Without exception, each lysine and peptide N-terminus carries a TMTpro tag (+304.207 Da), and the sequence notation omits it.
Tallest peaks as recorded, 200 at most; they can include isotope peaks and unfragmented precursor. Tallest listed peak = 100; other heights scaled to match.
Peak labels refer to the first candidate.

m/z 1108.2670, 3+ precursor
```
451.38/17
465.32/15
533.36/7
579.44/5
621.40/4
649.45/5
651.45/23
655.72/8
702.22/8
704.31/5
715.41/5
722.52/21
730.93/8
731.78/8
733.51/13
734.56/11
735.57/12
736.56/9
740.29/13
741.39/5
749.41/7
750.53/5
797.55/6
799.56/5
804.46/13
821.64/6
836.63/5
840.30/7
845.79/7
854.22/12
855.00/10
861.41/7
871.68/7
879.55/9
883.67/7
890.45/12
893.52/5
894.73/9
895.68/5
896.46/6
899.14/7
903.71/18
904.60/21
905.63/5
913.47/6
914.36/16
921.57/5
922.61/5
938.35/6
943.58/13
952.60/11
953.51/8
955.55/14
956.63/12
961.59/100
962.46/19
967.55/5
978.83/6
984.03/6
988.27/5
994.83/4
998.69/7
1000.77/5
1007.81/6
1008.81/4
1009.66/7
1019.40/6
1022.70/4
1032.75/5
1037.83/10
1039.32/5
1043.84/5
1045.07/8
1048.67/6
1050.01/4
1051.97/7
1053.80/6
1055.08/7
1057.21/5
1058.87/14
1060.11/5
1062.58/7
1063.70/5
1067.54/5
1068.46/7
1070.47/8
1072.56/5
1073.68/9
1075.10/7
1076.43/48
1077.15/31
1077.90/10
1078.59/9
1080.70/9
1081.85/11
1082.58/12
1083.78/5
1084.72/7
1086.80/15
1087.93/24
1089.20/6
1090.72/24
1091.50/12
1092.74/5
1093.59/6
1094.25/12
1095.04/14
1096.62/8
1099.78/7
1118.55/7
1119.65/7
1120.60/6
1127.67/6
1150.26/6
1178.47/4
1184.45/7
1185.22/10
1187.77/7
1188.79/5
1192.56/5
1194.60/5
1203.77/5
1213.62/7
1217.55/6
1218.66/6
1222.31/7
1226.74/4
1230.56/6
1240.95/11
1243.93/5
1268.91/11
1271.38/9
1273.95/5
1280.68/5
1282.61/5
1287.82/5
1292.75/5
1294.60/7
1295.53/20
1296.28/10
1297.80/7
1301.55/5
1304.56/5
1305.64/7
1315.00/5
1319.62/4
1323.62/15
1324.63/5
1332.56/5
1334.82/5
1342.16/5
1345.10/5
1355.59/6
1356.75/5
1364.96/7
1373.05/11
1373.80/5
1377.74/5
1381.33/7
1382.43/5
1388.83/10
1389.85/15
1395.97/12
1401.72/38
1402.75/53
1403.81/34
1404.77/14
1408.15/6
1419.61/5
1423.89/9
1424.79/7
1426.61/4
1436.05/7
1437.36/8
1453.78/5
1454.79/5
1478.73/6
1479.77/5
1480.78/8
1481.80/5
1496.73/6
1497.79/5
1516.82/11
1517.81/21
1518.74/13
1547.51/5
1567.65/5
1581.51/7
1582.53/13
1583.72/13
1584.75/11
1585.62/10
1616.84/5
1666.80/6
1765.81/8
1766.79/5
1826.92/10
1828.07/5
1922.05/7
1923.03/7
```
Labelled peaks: 451.38 = y1 | 579.44 = y2 | 735.57 = y4 | 955.55 = y6 | 1118.55 = y7 | 1401.72 = y10 | 1516.82 = y11 | 1295.53 = y21^2+ | 1395.97 = y23^2+ | 533.36 = b2 | 733.51 = b4 | 967.55 = b6 | 1080.70 = b7 | 1194.60 = b8 | 1922.05 = b15 | 961.59 = b15^2+ | 1323.62 = b22^2+ | 1373.05 = b23^2+ | 952.60 = b15-18^2+ | 1094.25 = b18-18^2+ | 1923.03 = b15 isotope
Best match: IDSIPHLNN(deam)STPLVDPSVYGYGVQK, 50%; or IDSIPHLN(deam)NSTPLVDPSVYGYGVQK, 45%
Organism: Homo sapiens
Precursor neutral mass: 3321.779 Da

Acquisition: Sample source (organism): Homo sapiens. Experimental condition: strain: HEK293T; material: cultured cells; extract: AHA-labelled newly synthesized proteins, streptavidin enrichment. Peptides were generated by digestion with trypsin. Peptides were fragmented with CID and the spectra were recorded on Orbitrap Fusion Lumos. MS2 resolution: low (0.5 m/z tolerance).